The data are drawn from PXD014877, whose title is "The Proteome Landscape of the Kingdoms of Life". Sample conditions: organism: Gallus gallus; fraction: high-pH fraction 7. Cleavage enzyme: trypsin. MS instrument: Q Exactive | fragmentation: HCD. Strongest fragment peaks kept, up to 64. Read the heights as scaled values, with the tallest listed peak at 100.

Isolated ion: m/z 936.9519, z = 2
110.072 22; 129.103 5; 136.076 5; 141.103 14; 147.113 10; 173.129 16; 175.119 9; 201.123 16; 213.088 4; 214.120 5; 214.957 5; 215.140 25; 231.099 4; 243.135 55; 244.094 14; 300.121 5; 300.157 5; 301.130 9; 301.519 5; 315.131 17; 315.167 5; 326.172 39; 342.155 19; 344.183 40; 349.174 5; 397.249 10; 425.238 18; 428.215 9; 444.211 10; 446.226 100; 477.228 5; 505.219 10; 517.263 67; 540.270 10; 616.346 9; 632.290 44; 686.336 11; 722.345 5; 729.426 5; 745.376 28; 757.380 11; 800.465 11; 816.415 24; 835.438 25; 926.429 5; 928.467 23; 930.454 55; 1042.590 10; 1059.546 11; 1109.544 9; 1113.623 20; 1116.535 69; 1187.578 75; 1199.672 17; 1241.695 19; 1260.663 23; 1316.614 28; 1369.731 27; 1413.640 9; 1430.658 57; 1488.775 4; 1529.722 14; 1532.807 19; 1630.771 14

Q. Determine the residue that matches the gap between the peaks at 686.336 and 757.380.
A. The spacing of 71.044 matches alanine (A), whose residue mass is 71.037.

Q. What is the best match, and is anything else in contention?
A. IETVNEAWNALDAPSDK (firm)

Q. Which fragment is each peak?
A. 129.103 = y1-H2O+ | 147.113 = y1+ | 173.129 = int TV-CO | 201.123 = int TV | 213.088 = int ET-H2O | 214.120 = int VN | 215.140 = a2+ | 231.099 = int ET | 243.135 = b2+ | 244.094 = int NE | 300.121 = int PSD | 300.157 = int ALD | 301.130 = int WN | 315.131 = int NEA | 315.167 = int TVN | 326.172 = b3-H2O+ | 344.183 = b3+ | 349.174 = y3+ | 425.238 = b4-H2O+ | 428.215 = y4-H2O+ | 444.211 = int ETVN | 446.226 = y4+ | 517.263 = y5+ | 540.270 = b5-NH3+ | 632.290 = y6+ | 686.336 = b6+ | 745.376 = y7+ | 757.380 = b7+ | 816.415 = y8+ | 926.429 = b8-NH3+ | 930.454 = y9+ | 1116.535 = y10+ | 1187.578 = y11+ | 1316.614 = y12+ | 1413.640 = y13-NH3+ | 1430.658 = y13+ | 1529.722 = y14+ | 1630.771 = y15+
Likely interfering peptide: FGHYQQAELALQEAIR/2 at m/z 937.48, with 175.119 = y1+ | 342.155 = b3+ | 505.219 = b4+ | 616.346 = y5+ | 729.426 = y6+ | 800.465 = y7+ | 1042.590 = y9+ | 1113.623 = y10+ | 1241.695 = y11+ | 1532.807 = y13+